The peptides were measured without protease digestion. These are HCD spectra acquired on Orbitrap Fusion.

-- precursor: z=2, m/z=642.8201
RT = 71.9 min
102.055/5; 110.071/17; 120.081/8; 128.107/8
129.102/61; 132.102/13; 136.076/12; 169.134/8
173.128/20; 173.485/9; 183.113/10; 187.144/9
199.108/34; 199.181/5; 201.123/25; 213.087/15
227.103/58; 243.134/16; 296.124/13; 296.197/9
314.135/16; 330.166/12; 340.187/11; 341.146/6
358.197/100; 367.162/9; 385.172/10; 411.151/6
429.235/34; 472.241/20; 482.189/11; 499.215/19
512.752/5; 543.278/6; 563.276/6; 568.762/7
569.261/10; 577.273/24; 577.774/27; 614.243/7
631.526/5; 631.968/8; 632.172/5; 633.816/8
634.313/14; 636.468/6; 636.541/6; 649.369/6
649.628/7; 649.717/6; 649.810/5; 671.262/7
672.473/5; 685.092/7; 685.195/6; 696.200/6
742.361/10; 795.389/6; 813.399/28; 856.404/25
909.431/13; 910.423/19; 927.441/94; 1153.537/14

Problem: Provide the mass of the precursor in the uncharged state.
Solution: 1283.626 Da, which is the difference m/z − 1.00728 multiplied by 2.

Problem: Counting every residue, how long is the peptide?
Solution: 12 residues.

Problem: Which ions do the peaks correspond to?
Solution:
- 358.197: y3
- 927.441: b9
- 227.103: internal-PE
- 199.108: internal-PE-CO
- 429.235: b4
- 813.399: b8
- 856.404: y8
- 201.123: b2
- 472.241: y4
- 173.128: a2
- 910.423: b9-NH3
- 499.215: internal-PDTAN
- 314.135: internal-PDT
- 243.134: y2-H2O
- 213.087: internal-DP
- 1153.537: b11
- 634.313: precursor-NH3++
- 909.431: b9-H2O
- 296.124: internal-PDT-H2O
- 132.102: y1
- 330.166: internal-TLD
- 340.187: y3-H2O
- 742.361: b7
- 385.172: internal-PDTA
- 183.113: b2-H2O
- 296.197: b3-H2O
- 633.816: precursor-H2O++
- 795.389: b8-H2O
- 543.278: y5
- 341.146: internal-NPE
- 102.055: E immonium

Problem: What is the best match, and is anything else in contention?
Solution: VTLDPDTANPEL (very strong, 99%)

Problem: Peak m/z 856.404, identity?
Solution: m/z 856.404 is y8: the last 8 residues (PDTANPEL), charge 1+.

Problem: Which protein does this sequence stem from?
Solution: E3 ubiquitin-protein ligase TRIM11 (TRIM11, Q96F44), residues 289 to 300.